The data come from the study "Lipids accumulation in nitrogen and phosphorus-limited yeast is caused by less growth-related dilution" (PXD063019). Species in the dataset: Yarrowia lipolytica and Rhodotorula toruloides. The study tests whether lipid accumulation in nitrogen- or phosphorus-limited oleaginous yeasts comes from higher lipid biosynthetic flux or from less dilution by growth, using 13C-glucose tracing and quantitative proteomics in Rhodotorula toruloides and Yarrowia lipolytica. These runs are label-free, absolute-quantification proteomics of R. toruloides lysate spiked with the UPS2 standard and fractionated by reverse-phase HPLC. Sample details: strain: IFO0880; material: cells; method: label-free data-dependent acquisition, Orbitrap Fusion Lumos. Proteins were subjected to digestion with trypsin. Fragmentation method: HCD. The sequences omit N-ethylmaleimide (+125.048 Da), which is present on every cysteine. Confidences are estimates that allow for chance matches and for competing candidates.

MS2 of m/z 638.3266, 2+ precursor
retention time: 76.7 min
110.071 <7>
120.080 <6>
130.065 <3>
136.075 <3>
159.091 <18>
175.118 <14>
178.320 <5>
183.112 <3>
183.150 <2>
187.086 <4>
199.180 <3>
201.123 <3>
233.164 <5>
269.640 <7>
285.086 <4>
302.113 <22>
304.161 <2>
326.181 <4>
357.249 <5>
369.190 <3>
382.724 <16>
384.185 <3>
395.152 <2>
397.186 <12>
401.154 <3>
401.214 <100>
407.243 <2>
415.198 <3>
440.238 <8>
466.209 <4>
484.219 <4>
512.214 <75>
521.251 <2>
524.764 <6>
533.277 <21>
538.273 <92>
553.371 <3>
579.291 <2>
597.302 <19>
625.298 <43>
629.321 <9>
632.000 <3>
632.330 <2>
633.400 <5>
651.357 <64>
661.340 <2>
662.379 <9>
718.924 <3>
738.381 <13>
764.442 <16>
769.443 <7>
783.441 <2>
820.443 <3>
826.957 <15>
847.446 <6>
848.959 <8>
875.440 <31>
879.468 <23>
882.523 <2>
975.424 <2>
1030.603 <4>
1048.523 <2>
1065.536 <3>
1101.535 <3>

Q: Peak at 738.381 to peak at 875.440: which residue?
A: Peak-to-peak difference 137.059; matches histidine (H), residue mass 137.059.

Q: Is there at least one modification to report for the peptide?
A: Affirmative: cyclisation to pyroglutamate on the N-terminus.

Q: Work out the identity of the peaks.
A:
- 175.118: y1
- 304.161: y2
- 401.214: y3
- 538.273: y4
- 651.357: y5
- 326.181: y5²⁺
- 764.442: y6
- 382.724: y6²⁺
- 879.468: y7
- 440.238: y7²⁺
- 533.277: y8²⁺
- 397.186: b3
- 512.214: b4
- 625.298: b5
- 738.381: b6
- 875.440: b7
- 1101.535: b9
- 384.185: y3-NH3
- 521.251: y4-NH3
- 1048.523: y8-NH3
- 524.764: y8-NH3²⁺
- 183.112: a2
- 369.190: a3
- 484.219: a4
- 597.302: a5
- 847.446: a7
- 629.321: prec-H2O²⁺
- 302.113: int WD
- 415.198: int WDI
- 110.071: imm(H)
- 159.091: imm(W)

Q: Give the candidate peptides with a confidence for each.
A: (pyro)-QVWDIIHPER (99%)

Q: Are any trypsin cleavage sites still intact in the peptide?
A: Count: 0.